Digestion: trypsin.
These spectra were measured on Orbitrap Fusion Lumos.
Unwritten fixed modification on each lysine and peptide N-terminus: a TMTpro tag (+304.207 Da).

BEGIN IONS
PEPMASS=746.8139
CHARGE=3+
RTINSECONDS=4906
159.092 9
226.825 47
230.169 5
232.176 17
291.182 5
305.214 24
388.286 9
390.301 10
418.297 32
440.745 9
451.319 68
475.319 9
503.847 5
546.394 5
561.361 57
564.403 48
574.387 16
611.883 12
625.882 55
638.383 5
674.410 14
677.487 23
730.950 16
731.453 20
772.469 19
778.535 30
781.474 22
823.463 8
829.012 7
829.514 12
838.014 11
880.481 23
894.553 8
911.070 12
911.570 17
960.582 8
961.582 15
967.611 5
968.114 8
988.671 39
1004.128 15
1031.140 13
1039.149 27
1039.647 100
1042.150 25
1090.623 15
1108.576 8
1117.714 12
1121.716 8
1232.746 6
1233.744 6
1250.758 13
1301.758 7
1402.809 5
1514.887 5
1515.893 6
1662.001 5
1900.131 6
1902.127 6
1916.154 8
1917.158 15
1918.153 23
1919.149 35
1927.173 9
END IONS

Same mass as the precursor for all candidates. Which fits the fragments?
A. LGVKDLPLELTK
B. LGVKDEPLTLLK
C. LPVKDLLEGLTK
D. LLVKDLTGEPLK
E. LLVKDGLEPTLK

LGVKDEPLTLLK, labeled B.

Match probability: 99%
Peak labels:
* 451.319 = y1+
* 564.403 = y2+
* 677.487 = y3+
* 778.535 = y4+
* 988.671 = y6+
* 1117.714 = y7+
* 1232.746 = y8+
* 911.070 = y11++
* 418.297 = b1+
* 475.319 = b2+
* 574.387 = b3+
* 503.847 = b4++
* 1121.716 = b5+
* 561.361 = b5++
* 1250.758 = b6+
* 625.882 = b6++
* 674.410 = b7++
* 730.950 = b8++
* 781.474 = b9++
* 838.014 = b10++
* 894.553 = b11++
* 772.469 = b9-H2O++
* 829.012 = b10-H2O++
* 390.301 = a1+
* 546.394 = a3+
* 305.214 = intact tag
* 731.453 = b8++ iso1
* 829.514 = b10-H2O++ iso1
* 911.570 = y11++ iso1
* 1233.744 = y8+ iso1